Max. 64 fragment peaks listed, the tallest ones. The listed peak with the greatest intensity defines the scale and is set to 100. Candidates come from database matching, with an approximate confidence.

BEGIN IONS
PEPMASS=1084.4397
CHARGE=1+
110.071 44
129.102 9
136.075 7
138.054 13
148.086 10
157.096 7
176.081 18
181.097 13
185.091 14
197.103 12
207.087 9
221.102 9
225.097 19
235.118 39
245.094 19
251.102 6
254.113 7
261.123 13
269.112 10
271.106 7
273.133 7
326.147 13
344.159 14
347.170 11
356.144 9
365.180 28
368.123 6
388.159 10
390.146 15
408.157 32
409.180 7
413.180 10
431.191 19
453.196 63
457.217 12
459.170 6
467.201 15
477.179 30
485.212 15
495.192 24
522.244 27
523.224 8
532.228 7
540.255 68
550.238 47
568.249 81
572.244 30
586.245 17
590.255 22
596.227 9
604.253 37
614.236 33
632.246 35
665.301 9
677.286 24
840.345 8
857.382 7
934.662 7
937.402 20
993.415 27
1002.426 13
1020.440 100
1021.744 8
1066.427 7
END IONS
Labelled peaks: 269.112: y2 +SY; 356.144: y3 +S; 453.196: y4 +P; 590.255: y5 +H; 677.286: y6 +S; 840.345: y7 +Y; 937.402: y8 +P; 245.094: b2 +M(ox)P; 408.157: b3 +Y; 495.192: b4 +S; 632.246: b5 +H; 251.102: y2-H2O; 572.244: y5-H2O; 181.097: b2-CH4SO; 344.159: b3-CH4SO; 431.191: b4-CH4SO; 477.179: b4-H2O; 568.249: b5-CH4SO; 614.236: b5-H2O; 665.301: b6-CH4SO; 604.253: a5; 1020.440: precursor-CH4SO; 1066.427: precursor-H2O; 388.159: YSH internal; 409.180: SHPS internal; 485.212: PYSH internal; 110.071: imm. H; 136.075: imm. Y
Candidate: M(ox)PYSHPSSY
Estimated confidence: 99%
Elemental formula: C48H65N11O16S | Calculated mass: 1083.4331 Da | Precursor error: -0.7 ppm | Share of listed intensity explained: 57% | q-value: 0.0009 | Protein match: Nipped-B-like protein (NIPBL, Q6KC79) | Protein positions: 187-195

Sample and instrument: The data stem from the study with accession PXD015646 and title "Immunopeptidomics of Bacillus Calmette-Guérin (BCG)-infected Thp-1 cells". Data were acquired on peptides that had not been treated with a protease. The mass spectrometer was Orbitrap Fusion Lumos.